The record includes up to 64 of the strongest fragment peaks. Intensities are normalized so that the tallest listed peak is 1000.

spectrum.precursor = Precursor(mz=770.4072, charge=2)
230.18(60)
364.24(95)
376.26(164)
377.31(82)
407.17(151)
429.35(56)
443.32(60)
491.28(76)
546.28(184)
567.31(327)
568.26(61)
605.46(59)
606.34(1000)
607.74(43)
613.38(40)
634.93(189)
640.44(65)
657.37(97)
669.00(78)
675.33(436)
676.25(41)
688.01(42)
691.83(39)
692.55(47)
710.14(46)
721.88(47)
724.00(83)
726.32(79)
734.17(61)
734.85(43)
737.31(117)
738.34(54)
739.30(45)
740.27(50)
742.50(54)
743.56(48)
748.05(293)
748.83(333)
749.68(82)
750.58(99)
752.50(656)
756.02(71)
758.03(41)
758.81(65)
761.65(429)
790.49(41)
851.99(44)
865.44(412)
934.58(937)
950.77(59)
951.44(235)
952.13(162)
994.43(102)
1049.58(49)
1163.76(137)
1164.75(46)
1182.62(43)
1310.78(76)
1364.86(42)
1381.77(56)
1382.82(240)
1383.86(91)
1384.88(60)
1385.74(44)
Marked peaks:
* 606.34 = b3
* 934.58 = y6
* 675.33 = y3
* 761.65 = precursor-H2O++
* 865.44 = b6
* 546.28 = y2
* 376.26 = y1
* 1163.76 = y8
* 994.43 = b7
* 750.58 = b5
* 657.37 = y3-H2O
* 377.31 = b1
* 491.28 = b2
* 1049.58 = y7
* 1164.75 = y8 isotope
* 676.25 = y3 isotope
* 790.49 = y4
Peptide call: (tmt)-FNDGSDEK(ac)K(tmt)
Certainty: 0.99
Alternatives: none in contention
Modified residues: a TMT 6/10/11-plex tag on the N-terminus, acetylation on K8 and a TMT 6/10/11-plex tag on K9 | Elemental formula: C61[13C]8H108N14[15N]2O23 | Monoisotopic mass: 1538.7982 Da | Intensity explained: 47% | Cleavages seen: 7 of 8 | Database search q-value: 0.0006 | Protein match: ATP synthase F(1) complex subunit alpha, mitochondrial (ATP5F1A, P25705) | Residues: 232-240 | Species: Homo sapiens | Precursor neutral mass: 1538.800 Da

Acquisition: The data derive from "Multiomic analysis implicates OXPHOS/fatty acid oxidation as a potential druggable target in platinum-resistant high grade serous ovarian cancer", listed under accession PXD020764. The sample was prepared from Homo sapiens. The sample: material: cells; health: high grade serous ovarian cancer; extract: acetyl-lysine peptide enrichment (acetylome); multiplexed conditions: cell line pairs (platinum-sensitive and resistant), carboplatin 8 h, 24 h or vehicle, plus bridge channel. Protease: trypsin. Fragmentation was carried out by CID, with Orbitrap Fusion as the instrument. Expect fragment mass errors of up to 0.5 m/z.